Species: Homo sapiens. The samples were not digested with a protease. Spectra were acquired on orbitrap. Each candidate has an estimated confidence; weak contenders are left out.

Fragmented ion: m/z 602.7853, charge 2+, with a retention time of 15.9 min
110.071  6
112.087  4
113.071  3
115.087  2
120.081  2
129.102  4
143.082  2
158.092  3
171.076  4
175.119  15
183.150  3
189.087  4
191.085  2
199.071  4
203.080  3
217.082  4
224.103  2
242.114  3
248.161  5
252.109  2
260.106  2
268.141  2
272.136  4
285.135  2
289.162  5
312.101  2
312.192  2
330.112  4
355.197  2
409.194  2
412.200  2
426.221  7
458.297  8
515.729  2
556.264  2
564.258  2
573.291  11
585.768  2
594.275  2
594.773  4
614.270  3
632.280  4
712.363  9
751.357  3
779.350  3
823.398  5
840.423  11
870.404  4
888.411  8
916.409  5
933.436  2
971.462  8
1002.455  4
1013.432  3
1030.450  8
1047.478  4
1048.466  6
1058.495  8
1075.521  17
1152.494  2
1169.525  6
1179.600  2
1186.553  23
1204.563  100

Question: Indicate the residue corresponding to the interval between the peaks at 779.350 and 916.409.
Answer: The distance between the peaks is 137.059, which fits the residue mass of histidine (H), 137.059.

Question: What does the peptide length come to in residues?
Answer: A total of 9 residues.

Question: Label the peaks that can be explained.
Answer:
110.071  H immonium
112.087  R-NH3 immonium
120.081  F immonium
158.092  y1-NH3
175.119  y1
189.087  a2
199.071  b2-H2O
217.082  b2
272.136  y2-NH3
289.162  y2
330.112  b3-H2O
409.194  y3-NH3
426.221  y3
515.729  b8++
556.264  y4-NH3
573.291  y4
594.275  parent-NH3++
614.270  b5-H2O
632.280  b5
712.363  y5-NH3
751.357  a6
779.350  b6
840.423  y6-NH3
888.411  a7
916.409  b7
971.462  y7-NH3
1002.455  a8
1013.432  b8-NH3
1030.450  b8
1058.495  y8-NH3
1075.521  y8
1204.563  parent

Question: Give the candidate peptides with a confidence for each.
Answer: ESMQRFHNR, probability 99%

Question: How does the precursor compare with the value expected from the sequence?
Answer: With a calculated m/z of 602.7856, the error comes to -0.6 ppm.

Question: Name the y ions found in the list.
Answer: y1, y2, y3, y4 and y8.